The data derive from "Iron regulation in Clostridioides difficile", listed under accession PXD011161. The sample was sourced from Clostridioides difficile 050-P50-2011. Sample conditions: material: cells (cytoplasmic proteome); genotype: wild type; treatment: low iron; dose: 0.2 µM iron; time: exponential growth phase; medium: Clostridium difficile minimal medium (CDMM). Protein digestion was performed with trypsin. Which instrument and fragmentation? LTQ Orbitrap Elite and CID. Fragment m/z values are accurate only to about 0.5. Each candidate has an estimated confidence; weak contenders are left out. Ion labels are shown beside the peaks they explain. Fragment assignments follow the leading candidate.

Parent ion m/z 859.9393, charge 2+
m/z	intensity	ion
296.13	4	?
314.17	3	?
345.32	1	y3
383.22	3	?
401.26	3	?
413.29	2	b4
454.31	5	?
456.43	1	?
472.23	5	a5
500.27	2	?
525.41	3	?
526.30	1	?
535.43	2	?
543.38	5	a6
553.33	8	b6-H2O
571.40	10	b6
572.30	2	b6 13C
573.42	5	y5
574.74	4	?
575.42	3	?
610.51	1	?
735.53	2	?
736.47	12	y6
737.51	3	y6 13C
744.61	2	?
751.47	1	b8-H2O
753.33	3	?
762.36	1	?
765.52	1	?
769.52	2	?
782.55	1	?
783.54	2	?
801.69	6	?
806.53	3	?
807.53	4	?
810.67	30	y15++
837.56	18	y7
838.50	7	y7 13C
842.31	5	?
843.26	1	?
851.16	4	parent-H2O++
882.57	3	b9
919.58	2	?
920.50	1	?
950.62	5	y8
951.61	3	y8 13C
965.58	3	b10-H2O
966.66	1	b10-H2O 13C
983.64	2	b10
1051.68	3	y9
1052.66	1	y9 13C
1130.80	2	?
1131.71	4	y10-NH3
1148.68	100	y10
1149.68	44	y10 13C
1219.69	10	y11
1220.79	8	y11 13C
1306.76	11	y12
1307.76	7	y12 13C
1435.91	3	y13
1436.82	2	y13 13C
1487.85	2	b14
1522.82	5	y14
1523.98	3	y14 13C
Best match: VPSESAPTLTYNNIGR
Conf.: confident, 99%
Runners-up: none
Mods: none
Formula: C74H119N21O26
Mass error: +0.3 ppm
Intensity explained: 82%
Backbone bonds with an ion: 13 of 15
Measured neutral mass: 1717.864 Da
Residues the ladder does not order: G15-R16